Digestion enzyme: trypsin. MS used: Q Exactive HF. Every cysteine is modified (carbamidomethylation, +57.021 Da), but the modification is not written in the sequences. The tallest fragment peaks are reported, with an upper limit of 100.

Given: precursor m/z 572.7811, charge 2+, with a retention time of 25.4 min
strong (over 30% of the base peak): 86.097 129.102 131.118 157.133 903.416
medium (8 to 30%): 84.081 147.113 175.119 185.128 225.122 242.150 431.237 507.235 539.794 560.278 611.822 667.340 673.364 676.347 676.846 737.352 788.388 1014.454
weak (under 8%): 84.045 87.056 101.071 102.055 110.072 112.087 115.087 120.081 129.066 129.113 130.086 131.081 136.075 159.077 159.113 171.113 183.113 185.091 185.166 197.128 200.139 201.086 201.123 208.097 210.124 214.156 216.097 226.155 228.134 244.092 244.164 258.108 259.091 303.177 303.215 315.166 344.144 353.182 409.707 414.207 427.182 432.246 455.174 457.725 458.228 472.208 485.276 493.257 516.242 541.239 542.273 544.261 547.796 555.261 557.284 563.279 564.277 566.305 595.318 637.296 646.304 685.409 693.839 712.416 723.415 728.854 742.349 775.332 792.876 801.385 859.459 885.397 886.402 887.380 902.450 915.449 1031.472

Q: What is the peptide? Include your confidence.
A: LQDDLEQQR
Match confidence: 0.99

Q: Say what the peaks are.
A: 84.045 imm(E-H2O), 86.097 imm(L/I), 101.071 imm(Q), 102.055 imm(E), 112.087 imm(R-NH3), 129.113 imm(R), 175.119 y1, 214.156 a2, 216.097 int. QD-CO, 225.122 b2-NH3, 242.150 b2, 244.092 int. QD, 258.108 int. EQ, 303.177 y2, 344.144 int. DDL, 414.207 y3-NH3, 431.237 y3, 455.174 b4-NH3, 472.208 b4, 507.235 y8-H2O++, 516.242 y8++, 542.273 y4-H2O, 560.278 y4, 673.364 y5, 788.388 y6, 885.397 y7-H2O, 903.416 y7, 1014.454 y8-NH3, 1031.472 y8

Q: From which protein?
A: Kinectin (A0A7M7LV56), residues 845 to 853 (not unique: other genes encoding it, 12).

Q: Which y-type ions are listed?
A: y1, y2, y3, y4, y5, y6, y7 and y8.

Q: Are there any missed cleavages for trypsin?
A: No missed cleavages.